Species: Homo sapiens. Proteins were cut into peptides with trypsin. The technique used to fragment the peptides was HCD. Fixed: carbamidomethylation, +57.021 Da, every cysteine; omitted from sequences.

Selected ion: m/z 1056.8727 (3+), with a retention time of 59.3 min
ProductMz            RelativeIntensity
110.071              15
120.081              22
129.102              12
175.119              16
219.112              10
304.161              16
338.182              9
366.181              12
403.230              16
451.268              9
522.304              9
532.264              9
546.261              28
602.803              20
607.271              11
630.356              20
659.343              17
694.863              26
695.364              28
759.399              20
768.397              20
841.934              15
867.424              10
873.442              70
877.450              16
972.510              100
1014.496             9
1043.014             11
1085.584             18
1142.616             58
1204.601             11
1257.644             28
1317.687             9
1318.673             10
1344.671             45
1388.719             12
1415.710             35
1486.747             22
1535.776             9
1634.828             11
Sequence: ADEKYFISHILAFFAASDGIVNENLVER - 0.99
Chemical formula: C145H218N36O44
Precursor mass error: +1.1 ppm
Explained intensity: 92%
Backbone bonds with an ion: 20 of 27
Species: Homo sapiens
Observed mass: 3167.596 Da
Fragment assignments: 972.510 [y8], 873.442 [y7], 1142.616 [y10], 1344.671 [y12], 1415.710 [y13], 546.261 [b9(2+)], 1257.644 [y11], 695.364 [b12(2+)+i], 694.863 [b12(2+)], 120.081 [Imm-F], 1486.747 [y14], 630.356 [y5], 768.397 [b13(2+)], 602.803 [b10(2+)], 759.399 [y6], 1085.584 [y9], 659.343 [b11(2+)], 403.230 [y3], 304.161 [y2], 175.119 [y1], 877.450 [b15(2+)], 110.071 [Imm-H], 841.934 [b14(2+)], 366.181 [AFF internal], 1388.719 [b12], 1204.601 [b10], 607.271 [b5], 219.112 [AF internal], 867.424 [b7], 1535.776 [b13], 338.182 [ISH internal], 1317.687 [b11], 451.268 [ISHI internal]